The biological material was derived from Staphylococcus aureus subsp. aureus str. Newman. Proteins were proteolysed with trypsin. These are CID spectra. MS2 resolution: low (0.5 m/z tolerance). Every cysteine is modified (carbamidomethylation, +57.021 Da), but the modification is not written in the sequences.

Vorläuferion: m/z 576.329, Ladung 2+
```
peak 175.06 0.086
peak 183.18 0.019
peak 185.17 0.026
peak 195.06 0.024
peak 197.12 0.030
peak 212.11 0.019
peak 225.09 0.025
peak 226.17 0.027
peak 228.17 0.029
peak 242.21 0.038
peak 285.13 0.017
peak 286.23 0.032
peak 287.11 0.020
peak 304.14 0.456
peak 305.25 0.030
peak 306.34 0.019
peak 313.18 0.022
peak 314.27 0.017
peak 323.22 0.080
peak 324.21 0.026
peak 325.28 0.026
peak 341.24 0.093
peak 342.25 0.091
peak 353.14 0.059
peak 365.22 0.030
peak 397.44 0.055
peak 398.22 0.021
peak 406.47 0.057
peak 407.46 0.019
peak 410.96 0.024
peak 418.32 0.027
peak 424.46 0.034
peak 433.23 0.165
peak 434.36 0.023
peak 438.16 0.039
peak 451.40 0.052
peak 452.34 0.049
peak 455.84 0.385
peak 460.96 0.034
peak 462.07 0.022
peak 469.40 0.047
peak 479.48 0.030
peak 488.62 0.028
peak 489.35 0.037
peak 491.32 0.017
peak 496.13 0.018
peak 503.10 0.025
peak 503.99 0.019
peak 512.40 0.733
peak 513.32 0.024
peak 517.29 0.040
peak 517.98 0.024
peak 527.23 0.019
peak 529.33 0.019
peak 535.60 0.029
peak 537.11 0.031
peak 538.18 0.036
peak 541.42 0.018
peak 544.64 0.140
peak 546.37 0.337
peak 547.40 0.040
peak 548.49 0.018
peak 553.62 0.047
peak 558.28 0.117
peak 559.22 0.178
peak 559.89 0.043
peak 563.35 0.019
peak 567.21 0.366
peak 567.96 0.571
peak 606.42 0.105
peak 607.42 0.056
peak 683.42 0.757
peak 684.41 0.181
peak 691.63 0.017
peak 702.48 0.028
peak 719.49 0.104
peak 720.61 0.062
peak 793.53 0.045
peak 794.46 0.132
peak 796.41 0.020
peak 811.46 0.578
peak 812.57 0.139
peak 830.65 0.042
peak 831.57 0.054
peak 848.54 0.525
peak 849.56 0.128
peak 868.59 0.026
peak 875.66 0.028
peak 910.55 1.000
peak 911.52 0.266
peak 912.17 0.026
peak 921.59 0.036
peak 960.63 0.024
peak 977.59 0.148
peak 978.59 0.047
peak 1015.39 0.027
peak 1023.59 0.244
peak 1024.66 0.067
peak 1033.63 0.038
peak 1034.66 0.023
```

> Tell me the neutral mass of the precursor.
That works out to 1150.643 Da: (m/z − 1.00728) × 2.

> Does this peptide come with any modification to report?
Modifications to report: none.

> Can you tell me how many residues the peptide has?
Length: 9 residues.

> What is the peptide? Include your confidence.
1. KIVQHLEER (prob. 99%)

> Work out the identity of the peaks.
y1 (175.06); b2 (242.21); y2-H2O (286.23); y2 (304.14); b3-H2O (323.22); b3 (341.24); y3 (433.23); y3 M+1 (434.36); b4-H2O (451.40); y7²⁺ (455.84); b4 (469.40); y8²⁺ (512.40); y4 (546.37); y4 M+1 (547.40); precursor-H2O²⁺ (567.21); b5 (606.42); b5 M+1 (607.42); y5 (683.42); y5 M+1 (684.41); b6-NH3 (702.48); b6 (719.49); b6 M+1 (720.61); y6-H2O (793.53); y6-NH3 (794.46); y6 (811.46); y6 M+1 (812.57); b7-NH3 (831.57); b7 (848.54); b7 M+1 (849.56); y7 (910.55); y7 M+1 (911.52); b8-NH3 (960.63); b8 (977.59); b8 M+1 (978.59); y8 (1023.59); y8 M+1 (1024.66)

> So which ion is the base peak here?
Ion: y7. m/z: 910.55. Corresponds to the last 7 residues (VQHLEER), charge 1+.

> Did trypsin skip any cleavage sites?
1 missed, following K1.